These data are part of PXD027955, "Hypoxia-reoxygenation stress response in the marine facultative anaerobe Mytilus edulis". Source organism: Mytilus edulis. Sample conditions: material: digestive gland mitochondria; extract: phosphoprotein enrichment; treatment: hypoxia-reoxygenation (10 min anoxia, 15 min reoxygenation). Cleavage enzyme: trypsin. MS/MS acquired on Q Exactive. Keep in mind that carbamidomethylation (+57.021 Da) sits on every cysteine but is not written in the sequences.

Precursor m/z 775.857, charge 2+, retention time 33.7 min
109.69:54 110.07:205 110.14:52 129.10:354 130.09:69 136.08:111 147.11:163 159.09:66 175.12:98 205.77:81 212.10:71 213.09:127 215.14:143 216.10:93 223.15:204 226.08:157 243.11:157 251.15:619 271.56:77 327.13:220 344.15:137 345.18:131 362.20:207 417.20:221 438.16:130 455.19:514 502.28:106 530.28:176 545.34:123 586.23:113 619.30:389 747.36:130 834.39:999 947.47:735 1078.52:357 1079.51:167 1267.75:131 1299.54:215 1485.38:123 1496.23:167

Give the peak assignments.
{"129.10": "y1-H2O", "130.09": "y1-NH3", "147.11": "y1", "213.09": "b2-H2O", "216.10": "int(TN)", "243.11": "int(NQ)", "327.13": "b3-H2O", "344.15": "int(TNQ)", "345.18": "y3-NH3", "362.20": "y3", "455.19": "b4-H2O", "586.23": "b5-H2O", "619.30": "y5", "747.36": "y6", "834.39": "y7", "947.47": "y8", "1078.52": "y9"}

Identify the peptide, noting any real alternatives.
ETNQMLSQEQQSK, 99%

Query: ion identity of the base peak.
The peak at m/z 834.39 belongs to y7, i.e. the last 7 residues (SQEQQSK), charge 1+.

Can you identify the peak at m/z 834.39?
m/z 834.39 = y7; the last 7 residues (SQEQQSK), charge 1+.